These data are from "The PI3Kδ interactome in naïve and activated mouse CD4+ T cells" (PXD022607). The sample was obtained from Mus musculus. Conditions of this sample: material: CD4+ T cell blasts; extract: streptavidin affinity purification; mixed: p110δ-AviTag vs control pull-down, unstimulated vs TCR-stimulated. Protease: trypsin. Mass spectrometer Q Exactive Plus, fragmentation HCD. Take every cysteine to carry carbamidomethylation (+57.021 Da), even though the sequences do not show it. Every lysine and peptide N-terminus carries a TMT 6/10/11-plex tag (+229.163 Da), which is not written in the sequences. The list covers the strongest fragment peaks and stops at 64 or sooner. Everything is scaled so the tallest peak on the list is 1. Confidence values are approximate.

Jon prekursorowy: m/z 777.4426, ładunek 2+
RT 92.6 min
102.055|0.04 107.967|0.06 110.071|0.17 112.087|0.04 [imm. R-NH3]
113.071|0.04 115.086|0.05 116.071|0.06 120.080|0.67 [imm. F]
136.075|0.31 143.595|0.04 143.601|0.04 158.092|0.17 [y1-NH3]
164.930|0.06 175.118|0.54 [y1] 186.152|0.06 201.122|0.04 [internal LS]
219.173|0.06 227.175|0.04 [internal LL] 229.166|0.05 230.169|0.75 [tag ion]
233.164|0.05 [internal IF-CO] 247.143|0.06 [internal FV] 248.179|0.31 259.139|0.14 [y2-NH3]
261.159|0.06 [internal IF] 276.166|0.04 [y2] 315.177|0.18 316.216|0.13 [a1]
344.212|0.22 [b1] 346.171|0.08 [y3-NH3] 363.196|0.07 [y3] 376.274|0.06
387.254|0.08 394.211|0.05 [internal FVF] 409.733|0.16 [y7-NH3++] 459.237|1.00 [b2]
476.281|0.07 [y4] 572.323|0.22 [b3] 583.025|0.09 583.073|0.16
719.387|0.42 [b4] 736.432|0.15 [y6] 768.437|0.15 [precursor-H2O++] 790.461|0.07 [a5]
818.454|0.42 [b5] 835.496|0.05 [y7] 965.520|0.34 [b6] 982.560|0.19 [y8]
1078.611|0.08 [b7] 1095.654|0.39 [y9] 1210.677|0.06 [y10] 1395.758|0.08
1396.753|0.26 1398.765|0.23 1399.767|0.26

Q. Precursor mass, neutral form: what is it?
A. Subtract 1.00728 from the m/z and multiply the result by 2: 1552.871 Da.

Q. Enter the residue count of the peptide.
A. 11 amino acid residues.

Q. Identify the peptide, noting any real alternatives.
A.
#1 NDIFVFLLSTR, 0.99

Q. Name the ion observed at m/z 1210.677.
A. The peak at m/z 1210.677 is y10: the last 10 residues (DIFVFLLSTR), charge 1+.

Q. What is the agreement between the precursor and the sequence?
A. Calc. m/z 777.4481, error -7.1 ppm.

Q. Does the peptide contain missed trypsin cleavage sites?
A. Zero missed sites.